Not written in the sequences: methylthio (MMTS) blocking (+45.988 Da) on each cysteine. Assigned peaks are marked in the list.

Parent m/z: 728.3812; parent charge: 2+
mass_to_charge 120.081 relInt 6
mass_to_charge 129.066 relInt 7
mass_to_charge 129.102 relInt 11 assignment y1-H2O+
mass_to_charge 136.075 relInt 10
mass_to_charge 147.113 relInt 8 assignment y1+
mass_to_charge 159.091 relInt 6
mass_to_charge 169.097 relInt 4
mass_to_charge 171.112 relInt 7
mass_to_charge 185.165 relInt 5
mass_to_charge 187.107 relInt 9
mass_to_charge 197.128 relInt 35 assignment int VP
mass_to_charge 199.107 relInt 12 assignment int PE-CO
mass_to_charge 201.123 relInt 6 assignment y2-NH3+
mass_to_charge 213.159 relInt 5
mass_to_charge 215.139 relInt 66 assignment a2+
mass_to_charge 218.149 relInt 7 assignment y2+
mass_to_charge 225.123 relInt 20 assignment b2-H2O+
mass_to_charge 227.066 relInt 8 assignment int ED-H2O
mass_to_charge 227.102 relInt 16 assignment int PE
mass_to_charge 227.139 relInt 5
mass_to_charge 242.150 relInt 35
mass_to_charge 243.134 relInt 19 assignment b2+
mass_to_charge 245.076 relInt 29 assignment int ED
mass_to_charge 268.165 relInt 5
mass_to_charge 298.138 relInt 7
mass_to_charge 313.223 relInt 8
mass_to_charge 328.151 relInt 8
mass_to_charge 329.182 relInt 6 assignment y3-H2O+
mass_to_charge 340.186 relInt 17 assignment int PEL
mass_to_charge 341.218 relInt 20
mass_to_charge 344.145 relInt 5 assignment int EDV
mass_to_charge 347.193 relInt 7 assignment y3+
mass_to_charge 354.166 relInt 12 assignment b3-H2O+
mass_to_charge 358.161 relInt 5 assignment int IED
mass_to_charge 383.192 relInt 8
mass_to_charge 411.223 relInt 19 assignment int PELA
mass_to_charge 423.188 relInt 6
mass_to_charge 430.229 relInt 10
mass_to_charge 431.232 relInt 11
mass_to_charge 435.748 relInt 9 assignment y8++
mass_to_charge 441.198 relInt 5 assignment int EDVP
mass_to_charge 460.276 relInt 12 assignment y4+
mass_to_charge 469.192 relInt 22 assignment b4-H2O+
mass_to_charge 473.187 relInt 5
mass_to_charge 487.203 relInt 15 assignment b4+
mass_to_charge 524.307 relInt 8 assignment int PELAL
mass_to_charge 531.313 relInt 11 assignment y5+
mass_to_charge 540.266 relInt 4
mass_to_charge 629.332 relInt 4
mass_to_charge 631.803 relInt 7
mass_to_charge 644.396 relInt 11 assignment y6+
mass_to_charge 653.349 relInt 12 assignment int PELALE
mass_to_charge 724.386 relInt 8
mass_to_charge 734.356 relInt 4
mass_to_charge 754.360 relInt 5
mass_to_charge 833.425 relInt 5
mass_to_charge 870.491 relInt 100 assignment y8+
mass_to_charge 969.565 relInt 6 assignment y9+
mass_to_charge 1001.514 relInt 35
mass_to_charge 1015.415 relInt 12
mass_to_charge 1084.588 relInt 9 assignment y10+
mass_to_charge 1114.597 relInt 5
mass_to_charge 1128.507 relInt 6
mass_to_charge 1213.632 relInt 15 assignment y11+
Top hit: EIEDVPELALEAK, probability 0.99
Chemical formula: C64H106N14O24; Share of listed intensity explained: 66%; Cleavages seen: 10 of 12; Residues the ladder does not order: E1-I2, P6-E7

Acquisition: The specimen is from Marchantia polymorpha. The proteins underwent trypsin digestion. Note that the data were acquired on Orbitrap Exploris 480 with HCD fragmentation.